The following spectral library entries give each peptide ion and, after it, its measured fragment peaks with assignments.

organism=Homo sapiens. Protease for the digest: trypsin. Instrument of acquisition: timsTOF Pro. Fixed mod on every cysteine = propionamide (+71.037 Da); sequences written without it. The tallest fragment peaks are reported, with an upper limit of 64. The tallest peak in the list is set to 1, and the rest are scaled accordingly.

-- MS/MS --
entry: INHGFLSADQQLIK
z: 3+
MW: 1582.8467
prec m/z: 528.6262
257.128=0.168
260.196=0.223 y2
261.098=0.194
286.141=0.220
300.168=0.189
323.573=0.190
335.149=0.229
339.169=0.176
345.121=0.165
364.501=0.170
366.181=0.168
376.107=0.267
380.191=0.214
389.705=0.225
395.192=0.170
419.111=0.174
422.167=0.172
436.238=0.203
440.210=0.176
451.211=0.200
467.244=0.222
485.242=0.222
499.307=0.176
501.342=0.179 y4
502.343=0.361
516.945=0.212
522.238=0.229
522.787=0.167
536.312=0.211
541.288=0.174 a5
542.566=0.251
552.258=0.288 b5-NH3
554.827=0.183
561.199=0.251
563.715=0.196
569.263=0.269
569.287=1.000 b5
570.283=0.244
595.297=0.174
603.332=0.174
611.188=0.201
626.272=0.222
626.768=0.227
629.395=0.277 y5
633.780=0.200
638.300=0.310
646.878=0.190
649.868=0.172
650.363=0.319
664.739=0.240
682.358=0.306 b6
683.374=0.216
710.159=0.185
723.394=0.223
729.339=0.196
744.424=0.365 y6
752.384=0.266 b7-NH3
770.372=0.218
815.470=0.553 y7
851.529=0.192
885.458=0.275 y8-NH3
902.496=0.170 y8
903.488=0.291
1048.383=0.189
Match probability: 0.99

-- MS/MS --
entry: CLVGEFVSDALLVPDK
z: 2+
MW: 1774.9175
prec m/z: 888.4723
260.145=0.271 a2
262.143=0.088 y2
288.138=0.234 b2
315.165=0.040
334.142=0.042 int(GEF)
342.191=0.043
359.195=1.000 y3
361.217=0.042
369.252=0.051
387.207=0.434 b3
444.235=0.082 b4
450.243=0.044
458.261=0.438 y4
489.216=0.068
512.235=0.046
514.273=0.081
545.290=0.043
546.281=0.064
571.340=0.081 y5
573.273=0.238 b5
615.311=0.052
627.359=0.124
639.338=0.050
652.343=0.041
676.315=0.047
684.433=0.045 y6
698.408=0.047
699.423=0.050
706.311=0.041
707.312=0.112
746.397=0.052
755.480=0.045 y7
760.348=0.040
762.847=0.042
762.868=0.056
791.405=0.051
813.455=0.088
813.480=0.057
819.382=0.091
819.408=0.133 b7
820.398=0.063
845.478=0.061
870.499=0.104 y8
918.461=0.068
925.889=0.044
932.471=0.114
957.526=0.390 y9
987.491=0.052
1021.463=0.083 b9
1031.537=0.133
1032.558=0.138
1037.641=0.061
1056.593=0.176 y10
1057.596=0.186 y10 isotope
1135.584=0.055
1203.661=0.226 y11
1204.661=0.282 y11 isotope
1206.677=0.050
1318.678=0.092 b12
1333.710=0.054
1389.729=0.338 y13
1418.738=0.078
1488.778=0.144
1488.807=0.052 y14
Match probability: 0.99

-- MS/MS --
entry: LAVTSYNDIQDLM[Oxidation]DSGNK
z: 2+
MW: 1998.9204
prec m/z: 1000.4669
288.204=0.195
314.206=0.121
318.176=0.412 y3
339.213=0.123
357.213=0.303
367.234=0.191 b4-H2O
373.205=0.168
385.244=0.250 b4
399.262=0.194
403.150=0.117
405.211=0.263 y4
427.255=0.254
454.273=0.686 b5-H2O
456.285=0.126
472.278=0.118 b5
480.171=0.252 int(SYND)
509.203=0.121
516.278=0.167
518.261=0.193
520.234=0.265 y5
552.279=0.144
567.295=0.142
584.335=0.137
603.276=0.120 y6-CH4SO
617.329=0.264 b6-H2O
635.347=0.417 b6
658.344=0.206
667.272=0.512 y6
668.263=0.118
731.368=0.193 b7-H2O
812.977=0.131
827.410=0.199
847.372=0.140 b8-NH3
858.870=0.449 y15++
859.390=0.121
864.414=0.321 b8
867.404=0.122
867.418=0.168
869.331=0.147
879.879=0.225
888.383=0.131
888.399=0.132
895.383=0.404 y8
905.405=0.139
908.908=0.274
941.894=0.138
949.492=0.129
959.439=0.128 y9-CH4SO
969.445=0.158
977.488=0.287 b9
979.505=0.150
983.455=0.136
991.466=0.264 prec-H2O++
991.950=0.279 prec-NH3++
992.461=0.856
992.944=0.295
1002.441=0.288
1002.505=0.117
1023.442=1.000 y9
1137.530=0.144
1187.566=0.138
1251.542=0.382 y11
1366.590=0.304
1367.612=0.156
Match probability: 0.99

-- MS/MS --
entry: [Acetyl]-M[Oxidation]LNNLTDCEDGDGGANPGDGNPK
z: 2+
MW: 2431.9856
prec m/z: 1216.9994
415.233=0.065 y4
444.183=0.063
531.224=0.230 b4
628.276=0.121
644.314=0.235 b5
654.264=0.049
684.331=1.000 y7
687.335=0.056
716.254=0.072
725.264=0.052
727.331=0.073 b6-H2O
745.365=0.130 b6
780.369=0.056 y8-H2O
781.335=0.043 y8-NH3
798.382=0.601 y8
799.369=0.052
846.394=0.085
860.375=0.121 b7
877.419=0.055
887.285=0.059
887.299=0.061
929.388=0.044
953.882=0.050
979.323=0.059
983.450=0.145 y11
990.469=0.212
990.957=0.085
993.398=0.066
998.040=0.105
1009.919=0.092
1034.439=0.087 b8
1056.920=0.097 y21-H2O++
1058.439=0.049
1058.485=0.058
1060.465=0.050
1063.441=0.077
1075.501=0.078
1098.828=0.066
1101.430=0.050
1102.902=0.058
1122.465=0.096 y22++
1122.501=0.072
1122.964=0.153 y22++ isotope
1123.481=0.144
1185.484=0.131
1190.490=0.076
1201.972=0.054
1208.488=0.099 prec-NH3++
1208.695=0.076
1208.964=0.076
1208.999=0.238 prec-NH3++ isotope
1219.540=0.054
1220.474=0.044
1233.633=0.058
1253.505=0.043 y14-NH3
1261.482=0.048 b10-NH3
1267.580=0.054
1270.520=0.071 y14
1298.525=0.045
1336.529=0.078
1400.561=0.105
1447.544=0.082
1637.566=0.052
1699.628=0.102
Match probability: 0.99

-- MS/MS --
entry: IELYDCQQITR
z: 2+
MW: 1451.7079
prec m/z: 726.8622
165.847=0.170
235.147=0.143
243.137=0.334 b2
276.160=0.130
291.168=0.218
338.121=0.301
353.671=0.115
354.127=0.117
356.222=0.334 b3
403.200=0.150
423.722=0.115
432.226=0.453
437.185=0.171
445.248=0.202
447.228=0.185
449.212=0.155
449.223=0.133
454.232=0.138
460.173=0.227
497.746=0.167
517.313=0.240 y4
520.283=0.171
524.773=0.114
596.779=0.414
611.258=0.204
613.319=0.195
623.266=0.128
623.284=0.135
644.314=0.138
646.363=0.116
651.753=0.117
653.323=0.130
663.224=0.141
665.805=0.116
677.337=0.135
678.311=0.291
685.820=0.131
688.323=0.236
692.837=0.182
696.863=0.131
719.355=0.288
719.370=0.136
719.401=0.177
736.368=0.195
790.404=0.158
819.410=0.175 y6
819.435=0.119
820.419=0.266
833.437=0.369
835.402=0.265
905.424=0.560
906.432=1.000
934.439=0.482 y7
996.493=0.287
997.505=0.335
1005.498=0.126
1018.508=0.415
1072.504=0.161
1097.501=0.668 y8
1098.677=0.119
1192.546=0.211
1200.604=0.170
1210.595=0.139 y9
1211.589=0.347
Match probability: 0.99